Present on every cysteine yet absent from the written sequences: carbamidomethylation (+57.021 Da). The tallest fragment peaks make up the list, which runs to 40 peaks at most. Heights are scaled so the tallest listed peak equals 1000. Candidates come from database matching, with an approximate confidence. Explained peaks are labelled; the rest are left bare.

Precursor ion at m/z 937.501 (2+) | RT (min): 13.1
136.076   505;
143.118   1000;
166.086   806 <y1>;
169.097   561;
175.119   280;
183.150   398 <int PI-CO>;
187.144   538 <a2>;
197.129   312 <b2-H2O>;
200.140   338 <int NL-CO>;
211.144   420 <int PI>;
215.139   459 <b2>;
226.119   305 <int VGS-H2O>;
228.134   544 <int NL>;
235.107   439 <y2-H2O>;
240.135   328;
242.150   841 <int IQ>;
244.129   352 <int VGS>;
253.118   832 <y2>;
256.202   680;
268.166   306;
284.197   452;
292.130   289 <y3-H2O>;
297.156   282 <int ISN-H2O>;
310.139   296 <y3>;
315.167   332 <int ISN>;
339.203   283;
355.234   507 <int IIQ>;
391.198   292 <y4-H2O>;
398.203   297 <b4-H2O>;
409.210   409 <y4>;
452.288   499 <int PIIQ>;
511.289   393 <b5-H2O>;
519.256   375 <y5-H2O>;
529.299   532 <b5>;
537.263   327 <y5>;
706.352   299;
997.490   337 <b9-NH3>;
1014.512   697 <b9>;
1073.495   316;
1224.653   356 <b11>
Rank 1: TISNLLENEPIIQVGSF
Confidence: firm, 99%
Mods: none
Formula: C84H136N20O28
Monoisotopic mass: 1872.9833 Da
Intensity explained: 72%
Cleavages seen: 9 of 16
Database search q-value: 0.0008
From protein: Apolipophorins (Q9U943)
Position in protein: 556-572
Observed mass: 1872.987 Da
Peptide ends: one end was not made by the enzyme
Order taken from the database: T1-I2, S3-L5, L6-E9, P10-I11

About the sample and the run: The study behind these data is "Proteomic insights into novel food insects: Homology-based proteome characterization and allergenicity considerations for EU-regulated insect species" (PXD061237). Recorded for this sample: material: dried whole insect powder. Proteins were cut into peptides with trypsin. The mass spectrometer used for acquisition was Q Exactive HF.